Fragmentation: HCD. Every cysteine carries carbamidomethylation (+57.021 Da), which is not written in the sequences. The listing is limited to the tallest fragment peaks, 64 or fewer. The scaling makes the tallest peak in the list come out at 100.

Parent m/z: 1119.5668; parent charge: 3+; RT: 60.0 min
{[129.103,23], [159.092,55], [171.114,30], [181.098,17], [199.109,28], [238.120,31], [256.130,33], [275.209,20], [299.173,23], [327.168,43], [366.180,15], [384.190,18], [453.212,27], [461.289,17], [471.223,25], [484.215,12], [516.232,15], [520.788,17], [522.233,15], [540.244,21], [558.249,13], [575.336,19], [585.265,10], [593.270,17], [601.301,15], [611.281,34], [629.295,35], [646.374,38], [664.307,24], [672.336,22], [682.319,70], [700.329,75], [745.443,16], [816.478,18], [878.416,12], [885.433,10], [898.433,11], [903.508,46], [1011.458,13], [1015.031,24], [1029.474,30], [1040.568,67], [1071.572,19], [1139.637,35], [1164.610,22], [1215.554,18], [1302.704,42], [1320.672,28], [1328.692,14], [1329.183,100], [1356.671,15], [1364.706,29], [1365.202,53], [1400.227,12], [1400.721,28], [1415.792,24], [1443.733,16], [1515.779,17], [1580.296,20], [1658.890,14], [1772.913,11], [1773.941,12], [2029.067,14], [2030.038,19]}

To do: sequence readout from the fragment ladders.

The precursor appears at m/z 1119.5668 with charge 3+; its neutral mass is 3355.679 Da.

y-ion series, C-terminus onward, starting at 19.018 (water plus a proton):
y2 275.209: +256.191 = tentatively K + K
y3 461.289: +186.080 = W
y4 575.336: +114.047 = N
y5 646.374: +71.038 = A
y6 745.443: +99.069 = V
y7 816.478: +71.035 = A
y8 903.508: +87.030 = S
y9 1040.568: +137.060 = H
y10 1139.637: +99.069 = V
y11 1302.704: +163.067 = Y
y12 1415.792: +113.088 = L/I
y14 1658.890: +243.098 = perhaps D + Q, or E + N, or G + W (order unknown)
y15 1772.913: +114.023 = N
From: last y ion; to: whole peptide (MH+); difference: 1583.77 = a stretch of undetermined residues

Starting from a proton (1.007), the b series reads from the N-terminus:
b2 199.109: +198.102 = perhaps P + T (order unknown)
b3 256.130: +57.021 = G
b4 327.168: +71.038 = A
b5 384.190: +57.022 = G
b6 471.223: +87.033 = S
b7 558.249: +87.026 = S
b8 629.295: +71.046 = A
b9 700.329: +71.034 = A
b11 898.433: +198.104 = perhaps P + T (order unknown)
b12 1029.474: +131.041 = M
b13 1215.554: +186.080 = W

Given the precursor mass, the b ion at 1215.554 and the y ion at 1772.913 break bonds that are 369.23 apart: a stretch of undetermined residues

Putting the steps together: [198.102 Da]GAGSSAA[198.104 Da]MW[369.23 Da]N[243.098 Da]LYVHSAVANW[256.191 Da]. This is not a full sequence. Read L as L or I.

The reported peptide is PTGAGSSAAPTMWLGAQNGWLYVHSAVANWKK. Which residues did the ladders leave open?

198.102 Da is PT, whose residues add up to 198.100.
198.104 Da is PT, whose residues add up to 198.100.
369.23 Da is LGAQ, whose residues add up to 369.201.
243.098 Da is GW, whose residues add up to 243.101.
256.191 Da is KK, whose residues add up to 256.190.
Peptide mass: 3355.656 Da (calculated).

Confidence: 99%
Labelled peaks:
mz,ion
129.10,y1-H2O
159.09,imm W
171.11,a2
181.10,b2-H2O
199.11,b2
238.12,b3-H2O
256.13,b3
275.21,y2
299.17,a4
327.17,b4
366.18,b5-H2O
384.19,b5
453.21,b6-H2O
461.29,y3
471.22,b6
516.23,internal PTMW
520.79,y9 2+
540.24,b7-H2O
558.25,b7
575.34,y4
601.30,a8
611.28,b8-H2O
629.30,b8
646.37,y5
672.34,a9
682.32,b9-H2O
700.33,b9
745.44,y6
816.48,y7
898.43,b11
903.51,y8
1011.46,b12-H2O
1015.03,y18 2+
1029.47,b12
1040.57,y9
1071.57,y19 2+
1139.64,y10
1164.61,y20 2+
1215.55,b13
1302.70,y11
1320.67,y23-NH3 2+
1329.18,y23 2+
1364.71,y24 2+
1365.20,y24 2+ 13C
1400.23,y25 2+
1400.72,y25 2+ 13C
1415.79,y12
1443.73,y26 2+
1515.78,y28 2+
1658.89,y14
1772.91,y15
2029.07,y18